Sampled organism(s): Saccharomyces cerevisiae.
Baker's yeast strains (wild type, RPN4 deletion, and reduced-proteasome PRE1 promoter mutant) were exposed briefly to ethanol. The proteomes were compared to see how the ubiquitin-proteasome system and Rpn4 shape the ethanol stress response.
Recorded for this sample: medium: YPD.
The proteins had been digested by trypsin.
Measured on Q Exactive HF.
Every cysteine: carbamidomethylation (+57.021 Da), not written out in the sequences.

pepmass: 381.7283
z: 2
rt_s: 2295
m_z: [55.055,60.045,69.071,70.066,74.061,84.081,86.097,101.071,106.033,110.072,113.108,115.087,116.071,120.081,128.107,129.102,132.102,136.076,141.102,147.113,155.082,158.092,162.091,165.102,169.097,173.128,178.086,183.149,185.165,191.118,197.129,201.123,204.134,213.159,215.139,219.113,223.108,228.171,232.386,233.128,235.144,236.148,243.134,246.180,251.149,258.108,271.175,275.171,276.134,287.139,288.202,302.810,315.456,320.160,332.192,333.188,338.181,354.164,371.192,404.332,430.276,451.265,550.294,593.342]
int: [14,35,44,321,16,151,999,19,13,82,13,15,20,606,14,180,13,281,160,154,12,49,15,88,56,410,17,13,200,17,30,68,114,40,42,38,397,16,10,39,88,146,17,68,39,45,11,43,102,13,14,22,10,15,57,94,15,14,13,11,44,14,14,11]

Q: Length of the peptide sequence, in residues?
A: The peptide is 8 residues long.

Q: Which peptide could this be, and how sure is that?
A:
  IVAFGAGK (95%)

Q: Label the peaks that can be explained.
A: 147.113: y1; 204.134: y2; 275.171: y3; 332.192: y4; 550.294: y6; 213.159: b2; 129.102: y1-18; 185.165: a2; 276.134: int(AFG); 84.081: imm K-17; 86.097: imm L/I; 120.081: imm F

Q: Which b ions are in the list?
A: b2.